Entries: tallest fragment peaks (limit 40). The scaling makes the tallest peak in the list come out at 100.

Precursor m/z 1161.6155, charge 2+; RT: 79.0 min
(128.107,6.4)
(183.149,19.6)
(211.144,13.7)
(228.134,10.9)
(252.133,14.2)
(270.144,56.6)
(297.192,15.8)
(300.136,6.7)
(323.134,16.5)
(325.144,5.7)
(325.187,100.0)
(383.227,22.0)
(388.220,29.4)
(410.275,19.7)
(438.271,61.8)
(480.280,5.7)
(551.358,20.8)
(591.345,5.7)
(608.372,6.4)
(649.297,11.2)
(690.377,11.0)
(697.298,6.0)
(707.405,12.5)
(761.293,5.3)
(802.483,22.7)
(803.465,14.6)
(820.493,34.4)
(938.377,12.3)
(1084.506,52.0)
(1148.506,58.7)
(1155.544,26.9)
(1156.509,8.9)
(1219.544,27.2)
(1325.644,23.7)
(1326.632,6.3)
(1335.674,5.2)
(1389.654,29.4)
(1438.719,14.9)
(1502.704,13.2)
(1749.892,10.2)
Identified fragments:
y(4): 388.220
y(6) +NM(ox): 649.297
y(8) +C(cam)E: 938.377
y(10) +PL: 1148.506
y(11) +A: 1219.544
y(13) +GL: 1389.654
b(2) +(ac)-LN: 270.144
b(3) +L: 383.227
b(4) +P: 480.280
b(6) +IN: 707.405
b(7) +I: 820.493
y(10)-CH4SO: 1084.506
y(11)-CH4SO: 1155.544
y(13)-CH4SO: 1325.644
b(2)-H2O: 252.133
b(6)-NH3: 690.377
b(7)-H2O: 802.483
b(7)-NH3: 803.465
a(1): 128.107
internal LP-CO: 183.149
internal LP: 211.144
internal NL: 228.134
internal NLP: 325.187
internal NLPI: 438.271
internal PINII: 551.358
internal PINIIG: 608.372
internal PLC(cam)ENM(ox): 761.293
Sequences that fit:
#1 (ac)-LNLPINIIGLAPLC(cam)ENM(ox)PSGK	uncertain
Neutral mass: 2321.216 Da

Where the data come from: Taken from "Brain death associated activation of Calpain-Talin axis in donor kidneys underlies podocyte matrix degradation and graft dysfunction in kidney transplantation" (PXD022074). Sampled organism(s): Homo sapiens. Sample conditions: run type: fraction series; material: kidney cortex biopsy, pooled; fraction: gel slice 13. The digestion used trypsin. Spectrometer: Q Exactive HF.